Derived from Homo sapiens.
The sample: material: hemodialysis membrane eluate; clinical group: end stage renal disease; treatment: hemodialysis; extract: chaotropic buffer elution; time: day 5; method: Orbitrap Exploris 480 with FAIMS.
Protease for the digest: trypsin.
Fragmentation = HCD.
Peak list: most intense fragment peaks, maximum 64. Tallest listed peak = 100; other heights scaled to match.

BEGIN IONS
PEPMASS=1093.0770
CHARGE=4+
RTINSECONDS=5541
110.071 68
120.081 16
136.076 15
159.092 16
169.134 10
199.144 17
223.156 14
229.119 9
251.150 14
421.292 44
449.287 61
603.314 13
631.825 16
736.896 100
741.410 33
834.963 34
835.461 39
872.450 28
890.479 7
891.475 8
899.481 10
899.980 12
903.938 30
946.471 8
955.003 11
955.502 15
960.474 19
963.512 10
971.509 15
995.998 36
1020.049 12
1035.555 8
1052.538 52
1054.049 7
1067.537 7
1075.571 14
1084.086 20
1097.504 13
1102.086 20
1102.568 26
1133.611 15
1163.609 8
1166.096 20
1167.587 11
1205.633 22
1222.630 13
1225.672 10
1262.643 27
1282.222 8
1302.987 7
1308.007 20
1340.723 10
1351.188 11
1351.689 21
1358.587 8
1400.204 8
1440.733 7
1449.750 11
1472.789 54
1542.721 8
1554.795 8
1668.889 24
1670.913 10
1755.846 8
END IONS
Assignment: VVLHPDFNIQNYNHDIALVQLQEPVPLGPHVMPVC[Carbamidomethyl]LPR, very high
PTMs: carbamidomethylation on C35; Elemental formula: C199H310N54O53S2; Error: +2.9 ppm
Matched peaks: 110.071: immonium H, 120.081: immonium F, 136.076: immonium Y, 199.144: b2, 223.156: internal LH-CO, 229.119: internal DI, 251.150: internal LH, 421.292: a4, 449.287: b4, 603.314: y10^2, 631.825: y11^2, 736.896: y13^2, 741.410: y6, 834.963: y15^2, 835.461: y15^2 isotope, 872.450: y7, 890.479: y16-H2O^2, 899.481: y16^2, 899.980: y16^2 isotope, 903.938: b15^2, 955.003: y17-NH3^2, 955.502: y17-NH3^2 isotope, 960.474: b16^2, 963.512: y17^2, 971.509: y8, 995.998: b17^2, 1020.049: y18^2, 1035.555: b9, 1052.538: b18^2, 1075.571: y19-NH3^2, 1084.086: y19^2, 1102.086: b19^2, 1133.611: y20^2, 1163.609: b10, 1166.096: b20^2, 1205.633: y10, 1222.630: b21^2, 1225.672: y22^2, 1262.643: y11, 1282.222: y23^2, 1351.188: b23^2, 1351.689: b23^2 isotope, 1440.733: b12, 1472.789: y13, 1554.795: b13, 1668.889: y15